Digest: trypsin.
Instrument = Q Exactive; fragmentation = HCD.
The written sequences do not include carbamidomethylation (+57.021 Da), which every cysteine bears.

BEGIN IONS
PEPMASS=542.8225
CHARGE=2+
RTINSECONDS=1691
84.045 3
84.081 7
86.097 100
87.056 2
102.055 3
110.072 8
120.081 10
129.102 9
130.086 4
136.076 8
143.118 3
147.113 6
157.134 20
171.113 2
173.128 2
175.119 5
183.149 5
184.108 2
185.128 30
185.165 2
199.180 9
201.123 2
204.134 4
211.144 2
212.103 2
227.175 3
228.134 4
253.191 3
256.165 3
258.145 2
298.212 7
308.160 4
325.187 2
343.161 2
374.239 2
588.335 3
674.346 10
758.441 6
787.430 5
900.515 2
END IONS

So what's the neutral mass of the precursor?
1083.630 Da, i.e. (m/z − 1.00728) × 2.

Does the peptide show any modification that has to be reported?
Negative.

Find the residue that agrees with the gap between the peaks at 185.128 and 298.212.
A difference of 113.084 is observed; it matches leucine or isoleucine (L/I), residue mass 113.084.

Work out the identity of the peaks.
| m/z | ion |
|---|---|
| 147.113 | y1 +K |
| 204.134 | y2 +G |
| 374.239 | y4 +GI |
| 674.346 | y7 +GEN |
| 787.430 | y8 +I |
| 900.515 | y9 +I |
| 185.128 | b2 +IA |
| 298.212 | b3 +I |
| 129.102 | y1-18 |
| 130.086 | y1-17 |
| 157.134 | a2 |
| 143.118 | int. IG-28 |
| 171.113 | int. IG |
| 199.180 | int. II-28 |
| 227.175 | int. II |
| 228.134 | int. GIG |
| 84.045 | imm. E-18 |
| 84.081 | imm. K-17 |
| 86.097 | imm. L/I |
| 87.056 | imm. N |
| 102.055 | imm. E |

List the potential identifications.
  IAIIGENGIGK	99%

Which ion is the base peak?
That's imm. L/I at m/z 86.097, in other words the immonium ion of leucine or isoleucine.